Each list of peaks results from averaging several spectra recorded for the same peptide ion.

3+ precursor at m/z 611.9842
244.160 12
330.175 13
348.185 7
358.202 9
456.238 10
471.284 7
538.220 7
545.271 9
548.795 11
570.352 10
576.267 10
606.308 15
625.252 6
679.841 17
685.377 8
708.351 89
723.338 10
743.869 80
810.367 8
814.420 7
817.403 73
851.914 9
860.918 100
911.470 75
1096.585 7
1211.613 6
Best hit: ISFAGFDGKPEDVLNPK (prob. 99%)
Modified residues: none
Monoisotopic mass: 1832.9309 Da
Intensity explained: 93%
Backbone bonds with an ion: 14 of 16
Residues whose order the peaks leave open: G8-K9, P16-K17
Marked peaks: y2 (244.160), b3-H2O (330.175), b3 (348.185), y3 (358.202), y8^2 (456.238), y4 (471.284), y15^3 (545.271), y10^2 (548.795), y5 (570.352), y11^2 (606.308), y12^2 (679.841), y6 (685.377), y13^2 (708.351), y14^2 (743.869), y7 (814.420), y15^2 (817.403), y16-H2O^2 (851.914), y16^2 (860.918), y8 (911.470), y10 (1096.585), y11 (1211.613)

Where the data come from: Sample species: Zea mays. The fragments were produced by CID.